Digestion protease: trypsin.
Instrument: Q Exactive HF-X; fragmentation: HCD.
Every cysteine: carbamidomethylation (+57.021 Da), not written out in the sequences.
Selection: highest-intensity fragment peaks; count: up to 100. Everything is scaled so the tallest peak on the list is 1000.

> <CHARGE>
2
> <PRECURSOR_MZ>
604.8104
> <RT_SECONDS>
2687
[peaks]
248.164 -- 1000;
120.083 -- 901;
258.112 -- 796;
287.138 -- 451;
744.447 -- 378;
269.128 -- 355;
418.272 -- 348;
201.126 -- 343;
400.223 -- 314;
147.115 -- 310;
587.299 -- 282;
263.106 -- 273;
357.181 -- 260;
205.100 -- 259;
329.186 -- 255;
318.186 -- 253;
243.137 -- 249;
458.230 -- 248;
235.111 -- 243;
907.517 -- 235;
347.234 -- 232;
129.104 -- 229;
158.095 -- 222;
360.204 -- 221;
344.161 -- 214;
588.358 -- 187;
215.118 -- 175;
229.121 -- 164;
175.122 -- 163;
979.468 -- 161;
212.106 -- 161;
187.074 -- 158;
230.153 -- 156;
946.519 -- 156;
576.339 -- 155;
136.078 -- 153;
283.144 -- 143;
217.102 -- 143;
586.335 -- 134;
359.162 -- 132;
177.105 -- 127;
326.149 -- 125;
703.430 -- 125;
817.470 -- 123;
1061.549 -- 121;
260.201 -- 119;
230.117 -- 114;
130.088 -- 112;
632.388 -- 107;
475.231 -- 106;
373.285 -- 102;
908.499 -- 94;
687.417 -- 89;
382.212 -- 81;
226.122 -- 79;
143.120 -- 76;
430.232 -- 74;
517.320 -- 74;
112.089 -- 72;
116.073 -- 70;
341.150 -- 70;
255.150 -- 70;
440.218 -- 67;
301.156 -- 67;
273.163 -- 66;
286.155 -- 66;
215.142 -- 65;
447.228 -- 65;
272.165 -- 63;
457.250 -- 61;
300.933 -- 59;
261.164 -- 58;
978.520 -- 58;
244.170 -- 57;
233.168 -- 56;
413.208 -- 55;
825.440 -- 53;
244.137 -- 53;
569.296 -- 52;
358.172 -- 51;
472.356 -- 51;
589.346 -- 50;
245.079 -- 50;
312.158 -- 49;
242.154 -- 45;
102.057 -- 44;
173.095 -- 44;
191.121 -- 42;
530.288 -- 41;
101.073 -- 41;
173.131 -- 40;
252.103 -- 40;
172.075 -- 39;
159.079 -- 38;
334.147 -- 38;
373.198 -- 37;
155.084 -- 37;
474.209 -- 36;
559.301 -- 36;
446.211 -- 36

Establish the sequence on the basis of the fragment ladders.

Precursor (2+) at m/z 604.8104: neutral mass 1207.606 Da.

y ladder, read from the C-terminal end, beginning with water plus a proton (19.018):
y1 147.115: +128.097 = K
y2 260.201: +113.086 = L/I
y3 373.285: +113.084 = L/I
y4 472.356: +99.071 = V
y5 632.388: +160.032 = C(+57.02)
y6 703.430: +71.042 = A
y7 817.470: +114.040 = N
y8 946.519: +129.049 = E
y9 1061.549: +115.030 = D
From the last y ion up to MH+: 147.06 = F

For the matched peptide, FDENACVIIK, the calculated mass is 1207.591 Da. Caveat: nothing in these steps tells L from I.

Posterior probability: 0.99
Interpreted peaks:
mz,ion
120.083,Imm-F
147.115,y1
263.106,b2
235.111,a2
129.104,y1-H2O
946.519,y8
703.430,y6
817.470,y7
1061.549,y9
260.201,y2
130.088,y1-NH3
632.388,y5
373.285,y3
472.356,y4
102.057,Imm-E
Probably mixed in: GATAYGVASALAR (2+, m/z 604.33): y1 175.122, b3 230.117, b4 301.156, y5 517.320, y6 588.358, y8 744.447, y9 907.517